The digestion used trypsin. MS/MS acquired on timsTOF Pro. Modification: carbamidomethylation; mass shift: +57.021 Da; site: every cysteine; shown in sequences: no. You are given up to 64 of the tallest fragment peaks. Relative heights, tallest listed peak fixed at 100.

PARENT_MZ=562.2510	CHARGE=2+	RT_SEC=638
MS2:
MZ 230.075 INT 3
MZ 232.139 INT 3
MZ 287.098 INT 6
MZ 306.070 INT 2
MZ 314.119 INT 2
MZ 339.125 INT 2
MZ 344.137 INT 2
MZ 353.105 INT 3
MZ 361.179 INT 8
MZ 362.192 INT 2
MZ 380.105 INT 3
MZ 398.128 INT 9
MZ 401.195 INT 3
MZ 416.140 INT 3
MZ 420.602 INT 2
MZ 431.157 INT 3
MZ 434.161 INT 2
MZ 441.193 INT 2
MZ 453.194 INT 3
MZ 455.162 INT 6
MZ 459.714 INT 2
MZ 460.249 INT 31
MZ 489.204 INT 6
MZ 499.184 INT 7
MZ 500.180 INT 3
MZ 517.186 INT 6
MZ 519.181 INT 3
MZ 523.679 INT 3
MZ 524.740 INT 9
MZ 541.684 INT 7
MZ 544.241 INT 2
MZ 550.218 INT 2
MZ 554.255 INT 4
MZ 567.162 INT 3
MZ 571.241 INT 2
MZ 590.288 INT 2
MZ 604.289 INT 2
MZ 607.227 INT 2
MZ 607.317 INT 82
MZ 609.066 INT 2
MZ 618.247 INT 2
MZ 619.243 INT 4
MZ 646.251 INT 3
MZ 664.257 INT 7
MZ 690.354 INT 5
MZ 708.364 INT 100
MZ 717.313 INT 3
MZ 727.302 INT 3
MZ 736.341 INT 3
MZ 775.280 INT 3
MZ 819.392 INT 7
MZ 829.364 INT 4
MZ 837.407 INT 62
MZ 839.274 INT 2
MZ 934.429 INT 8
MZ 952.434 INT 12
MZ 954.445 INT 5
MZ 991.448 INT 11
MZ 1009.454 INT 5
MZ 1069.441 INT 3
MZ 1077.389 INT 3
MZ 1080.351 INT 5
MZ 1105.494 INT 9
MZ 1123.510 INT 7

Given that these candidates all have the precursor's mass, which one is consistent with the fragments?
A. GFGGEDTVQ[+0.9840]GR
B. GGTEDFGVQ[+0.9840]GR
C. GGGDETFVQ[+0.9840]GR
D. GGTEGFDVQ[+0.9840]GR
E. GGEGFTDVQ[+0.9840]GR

Answer: C

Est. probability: 99%
Interpreted peaks: 232.139 is y(2); 361.179 is y(3); 460.249 is y(4); 607.317 is y(5); 708.364 is y(6); 837.407 is y(7); 952.434 is y(8); 1009.454 is y(9); 287.098 is b(4); 416.140 is b(5); 517.186 is b(6); 664.257 is b(7); 590.288 is y(5)-NH3; 690.354 is y(6)-H2O; 819.392 is y(7)-H2O; 934.429 is y(8)-H2O; 991.448 is y(9)-H2O; 524.740 is y(10)-H2O 2+; 398.128 is b(5)-H2O; 230.075 is internal GGD